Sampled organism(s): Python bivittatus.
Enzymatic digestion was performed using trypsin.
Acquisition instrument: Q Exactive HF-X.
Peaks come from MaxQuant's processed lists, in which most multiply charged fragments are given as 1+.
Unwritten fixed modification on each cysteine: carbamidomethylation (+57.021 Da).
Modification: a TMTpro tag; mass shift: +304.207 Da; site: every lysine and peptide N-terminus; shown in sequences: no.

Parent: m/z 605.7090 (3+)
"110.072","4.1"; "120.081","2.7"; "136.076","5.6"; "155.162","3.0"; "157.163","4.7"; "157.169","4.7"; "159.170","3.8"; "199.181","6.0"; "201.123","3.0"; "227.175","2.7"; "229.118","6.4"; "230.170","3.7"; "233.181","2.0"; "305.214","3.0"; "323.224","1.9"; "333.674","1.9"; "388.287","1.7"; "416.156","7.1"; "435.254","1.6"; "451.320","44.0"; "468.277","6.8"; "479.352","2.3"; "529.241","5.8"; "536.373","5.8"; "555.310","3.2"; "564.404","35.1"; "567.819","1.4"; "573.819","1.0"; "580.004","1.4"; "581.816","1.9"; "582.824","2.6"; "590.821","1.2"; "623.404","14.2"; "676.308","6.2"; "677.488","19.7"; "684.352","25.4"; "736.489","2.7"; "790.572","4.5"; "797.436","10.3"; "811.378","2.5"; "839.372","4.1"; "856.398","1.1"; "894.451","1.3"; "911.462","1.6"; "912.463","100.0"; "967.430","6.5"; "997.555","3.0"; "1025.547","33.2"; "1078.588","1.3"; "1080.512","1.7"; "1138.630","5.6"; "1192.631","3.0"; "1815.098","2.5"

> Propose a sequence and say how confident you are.
YSEIDIILLK
ID confidence: confident

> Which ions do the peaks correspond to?
136.076 = Y immonium | 199.181 = int II-CO | 201.123 = int ID-CO | 227.175 = int II | 229.118 = int ID | 305.214 = whole tag | 451.320 = y1 | 468.277 = b1 | 555.310 = b2 | 564.404 = y2 | 677.488 = y3 | 684.352 = b3 | 790.572 = y4 | 797.436 = b4 | 894.451 = b5-H2O | 912.463 = b5 | 997.555 = a6 | 1025.547 = b6 | 1138.630 = b7

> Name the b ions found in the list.
b1, b2, b3, b4, b5, b6 and b7.